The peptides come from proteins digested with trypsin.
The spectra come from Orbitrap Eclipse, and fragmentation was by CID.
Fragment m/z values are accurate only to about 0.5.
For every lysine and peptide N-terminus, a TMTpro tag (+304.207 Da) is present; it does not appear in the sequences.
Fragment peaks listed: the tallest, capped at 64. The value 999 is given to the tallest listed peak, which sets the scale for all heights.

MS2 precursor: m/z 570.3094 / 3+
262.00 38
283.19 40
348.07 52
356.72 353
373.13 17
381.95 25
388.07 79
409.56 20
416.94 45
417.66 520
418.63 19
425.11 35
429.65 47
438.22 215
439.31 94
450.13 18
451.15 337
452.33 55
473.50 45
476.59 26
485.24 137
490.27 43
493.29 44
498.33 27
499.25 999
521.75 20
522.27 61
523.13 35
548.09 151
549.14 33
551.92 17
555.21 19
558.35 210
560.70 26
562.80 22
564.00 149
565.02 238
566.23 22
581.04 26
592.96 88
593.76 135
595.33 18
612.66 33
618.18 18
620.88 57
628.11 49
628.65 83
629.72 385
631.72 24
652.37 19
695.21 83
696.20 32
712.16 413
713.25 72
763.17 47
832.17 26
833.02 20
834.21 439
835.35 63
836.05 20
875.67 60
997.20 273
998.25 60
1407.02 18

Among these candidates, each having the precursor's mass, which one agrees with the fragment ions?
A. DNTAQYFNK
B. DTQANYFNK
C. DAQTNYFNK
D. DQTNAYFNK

Result: D, DQTNAYFNK. Ion matches (b and y): 9 for A, 10 for B, 9 for C and 13 for D.

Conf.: very strong, 99%
Peak annotations:
m/z 283.19: y2 2+
m/z 356.72: y3 2+
m/z 381.95: b4 2+
m/z 417.66: b5 2+
m/z 438.22: y4 2+
m/z 451.15: y1
m/z 452.33: y1 isotope
m/z 473.50: y5 2+
m/z 490.27: b6-H2O 2+
m/z 499.25: b6 2+
m/z 548.09: b2
m/z 549.14: b2 isotope
m/z 565.02: y2
m/z 581.04: y7 2+
m/z 629.72: b8 2+
m/z 695.21: y3-NH3
m/z 696.20: y3-NH3 isotope
m/z 712.16: y3
m/z 713.25: y3 isotope
m/z 763.17: b4
m/z 834.21: b5
m/z 835.35: b5 isotope
m/z 997.20: b6
m/z 998.25: b6 isotope